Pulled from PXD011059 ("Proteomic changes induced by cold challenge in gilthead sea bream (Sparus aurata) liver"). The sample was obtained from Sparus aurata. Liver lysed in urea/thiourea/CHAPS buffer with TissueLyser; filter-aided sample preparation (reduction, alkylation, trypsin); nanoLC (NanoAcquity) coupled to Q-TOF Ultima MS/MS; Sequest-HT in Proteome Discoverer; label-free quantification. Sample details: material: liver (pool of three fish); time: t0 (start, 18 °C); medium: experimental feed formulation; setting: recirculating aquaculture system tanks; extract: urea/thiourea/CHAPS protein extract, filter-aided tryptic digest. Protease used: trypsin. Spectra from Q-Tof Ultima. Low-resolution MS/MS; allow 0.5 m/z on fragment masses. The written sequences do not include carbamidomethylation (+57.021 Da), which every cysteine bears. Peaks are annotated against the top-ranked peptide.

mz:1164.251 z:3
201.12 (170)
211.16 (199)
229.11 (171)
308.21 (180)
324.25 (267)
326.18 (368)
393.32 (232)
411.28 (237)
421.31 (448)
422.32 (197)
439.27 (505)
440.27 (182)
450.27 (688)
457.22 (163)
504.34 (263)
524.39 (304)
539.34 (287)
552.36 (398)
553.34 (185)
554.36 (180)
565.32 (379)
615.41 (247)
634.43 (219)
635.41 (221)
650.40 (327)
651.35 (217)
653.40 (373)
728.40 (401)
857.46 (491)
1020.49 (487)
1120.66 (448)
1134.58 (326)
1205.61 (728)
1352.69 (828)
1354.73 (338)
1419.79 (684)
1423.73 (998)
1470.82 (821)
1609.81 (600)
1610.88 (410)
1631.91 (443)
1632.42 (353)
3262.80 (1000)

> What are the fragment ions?
450.27 -> y4+, 565.32 -> y5+ +D, 728.40 -> y6+ +Y, 857.46 -> y7+ +E, 1020.49 -> y8+ +Y, 1134.58 -> y9+ +N, 1205.61 -> y10+ +A, 1352.69 -> y11+ +F, 1423.73 -> y12+ +A, 1609.81 -> y13+ +W, 1419.79 -> y25++, 3262.80 -> y29+, 1631.91 -> y29++, 1120.66 -> y30+++ +P, 229.11 -> b2+ +MP, 326.18 -> b3+ +P, 439.27 -> b4+ +L, 552.36 -> b5+ +L, 653.40 -> b6+ +T, 211.16 -> b2-H2O+, 308.21 -> b3-H2O+, 421.31 -> b4-H2O+, 635.41 -> b6-H2O+, 201.12 -> a2+, 411.28 -> a4+, 524.39 -> a5+, 440.27 -> b4+ isotope, 553.34 -> b5+ isotope, 1610.88 -> y13+ isotope

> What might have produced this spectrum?
MPPLLTGALTISTQSEKLWAFANYEYDAFGR
Match probability: 0.99

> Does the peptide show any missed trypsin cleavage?
After K17; 1 in total.

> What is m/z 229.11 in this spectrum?
Identity of m/z 229.11: b2+ - the first 2 residues (MP), charge 1+.